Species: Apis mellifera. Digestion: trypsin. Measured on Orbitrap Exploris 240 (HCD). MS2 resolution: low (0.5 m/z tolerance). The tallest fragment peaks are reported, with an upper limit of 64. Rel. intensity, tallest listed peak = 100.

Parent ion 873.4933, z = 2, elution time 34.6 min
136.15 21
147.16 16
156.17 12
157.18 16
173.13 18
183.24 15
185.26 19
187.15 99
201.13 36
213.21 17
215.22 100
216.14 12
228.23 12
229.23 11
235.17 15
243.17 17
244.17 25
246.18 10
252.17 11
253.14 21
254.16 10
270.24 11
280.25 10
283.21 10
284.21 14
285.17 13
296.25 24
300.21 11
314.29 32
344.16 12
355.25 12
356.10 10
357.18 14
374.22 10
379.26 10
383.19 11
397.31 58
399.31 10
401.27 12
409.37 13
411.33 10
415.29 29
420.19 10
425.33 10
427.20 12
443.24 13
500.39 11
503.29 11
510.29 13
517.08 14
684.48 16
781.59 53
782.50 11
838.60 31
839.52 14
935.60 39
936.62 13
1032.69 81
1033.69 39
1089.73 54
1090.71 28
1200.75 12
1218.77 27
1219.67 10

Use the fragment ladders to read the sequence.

Neutral precursor mass: 1744.972 Da, from m/z 873.4933 at charge 2+.

y ladder as read from the C-terminus, with water plus a proton (19.018) as the base:
y1 147.16: +128.14 = K/Q
y2 246.18: +99.02 = V
y3 374.22: +128.04 = K/Q
y ion 684.48: +310.26 = a gap, perhaps F + Y, or M(+15.99) + Y
y ion 781.59: +97.11 = P
y ion 838.60: +57.01 = G
y ion 935.60: +97.00 = P
y ion 1032.69: +97.09 = P
y ion 1089.73: +57.04 = G
y ion 1218.77: +129.04 = E
From the last y ion up to MH+: 527.21 = a gap that this step does not resolve

b-ion series, N-terminus onward, starting at 1.007 (a proton):
b2 215.22: +214.21 = a gap, perhaps D + V, or L/I + T
b3 314.29: +99.07 = V
b4 415.29: +101.00 = T

From b 415.29, y 1218.77 and the neutral mass: 112.93 = L/I

Combined: [gap 214.21]VTLEGPPGP[gap 310.26](K/Q)V(K/Q). These steps give only the mass of each gap. L is written for L/I.

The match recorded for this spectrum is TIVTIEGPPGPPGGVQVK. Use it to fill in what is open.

214.21 = TI (calculated 214.132)
310.26 = PGGV (calculated 310.164)
The whole peptide comes to 1744.972 Da, against 1744.972 measured.

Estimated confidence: 0.99
Annotated peaks: y1 at 147.16, a2 at 187.15, b2 at 215.22, y2-18 at 228.23, y2 at 246.18, b3-18 at 296.25, b3 at 314.29, y3 at 374.22, b4-18 at 397.31, b4 at 415.29, a5 at 500.39, y11^2 at 517.08, y7 at 684.48, y8 at 781.59, y8 M+1 at 782.50, y9 at 838.60, y9 M+1 at 839.52, y10 at 935.60, y10 M+1 at 936.62, y11 at 1032.69, y11 M+1 at 1033.69, y12 at 1089.73, y12 M+1 at 1090.71, y13-18 at 1200.75, y13 at 1218.77, y13 M+1 at 1219.67